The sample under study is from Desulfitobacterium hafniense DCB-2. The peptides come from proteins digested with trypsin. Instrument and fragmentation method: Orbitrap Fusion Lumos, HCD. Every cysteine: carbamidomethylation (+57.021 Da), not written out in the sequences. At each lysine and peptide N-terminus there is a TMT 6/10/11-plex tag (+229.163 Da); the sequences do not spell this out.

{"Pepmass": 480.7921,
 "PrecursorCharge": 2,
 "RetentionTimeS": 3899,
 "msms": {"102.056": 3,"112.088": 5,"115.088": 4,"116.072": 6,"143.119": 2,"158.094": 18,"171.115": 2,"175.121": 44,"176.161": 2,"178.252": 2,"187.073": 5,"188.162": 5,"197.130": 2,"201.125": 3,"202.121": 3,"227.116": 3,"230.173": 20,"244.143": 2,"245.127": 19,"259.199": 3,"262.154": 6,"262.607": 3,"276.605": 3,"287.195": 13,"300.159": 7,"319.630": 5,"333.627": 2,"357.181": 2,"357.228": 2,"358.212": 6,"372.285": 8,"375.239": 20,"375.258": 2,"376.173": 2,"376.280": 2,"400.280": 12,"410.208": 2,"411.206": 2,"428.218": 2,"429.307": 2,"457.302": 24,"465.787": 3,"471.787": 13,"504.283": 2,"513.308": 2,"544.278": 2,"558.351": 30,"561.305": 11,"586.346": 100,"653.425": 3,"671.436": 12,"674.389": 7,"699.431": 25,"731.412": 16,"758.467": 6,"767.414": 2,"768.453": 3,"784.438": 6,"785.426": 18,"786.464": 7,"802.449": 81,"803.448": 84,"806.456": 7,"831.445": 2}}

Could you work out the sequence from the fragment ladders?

From precursor m/z 480.7921 and charge 2+, the neutral mass comes to 959.570 Da.

y series, C-terminal end first, starting from the mass of water plus a proton (19.018):
y1 175.121: +156.103 = R
y2 262.154: +87.033 = S
y3 375.239: +113.085 = L/I
y4 504.283: +129.044 = E
y5 561.305: +57.022 = G
y6 674.389: +113.084 = L/I
The gap from the last y ion to the whole peptide (MH+) is 286.19, which corresponds to G with the terminal +229.16

b series read N-terminus first; origin at a proton (1.007):
b1 287.195: +286.188 = G with the terminal +229.16
b2 400.280: +113.085 = L/I
b3 457.302: +57.022 = G
b4 586.346: +129.044 = E
b5 699.431: +113.085 = L/I
b6 786.464: +87.033 = S
MH+ - H2O - last b ion: 156.10 = R

The spectrum matches GLGELSR, whose calculated mass is 959.560 Da. The steps do not tell L from I, so the letters chosen there are not shown by the ladders.

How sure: near certain, 99%
Matched peaks: {"102.056": "immonium E", "112.088": "immonium R-17", "143.119": "internal LG-28", "158.094": "y1-17", "171.115": "internal LG", "175.121": "y1", "187.073": "internal GE", "201.125": "internal LS", "230.173": "tag ion", "244.143": "y2-18", "245.127": "y2-17", "259.199": "a1", "262.154": "y2", "287.195": "b1", "300.159": "internal LGE", "357.228": "y3-18", "358.212": "y3-17", "372.285": "a2", "375.239": "y3", "400.280": "b2", "429.307": "a3", "457.302": "b3", "471.787": "precursor-18^2", "504.283": "y4", "544.278": "y5-17", "558.351": "a4", "561.305": "y5", "586.346": "b4", "671.436": "a5", "674.389": "y6", "699.431": "b5", "758.467": "a6", "768.453": "b6-18", "786.464": "b6"}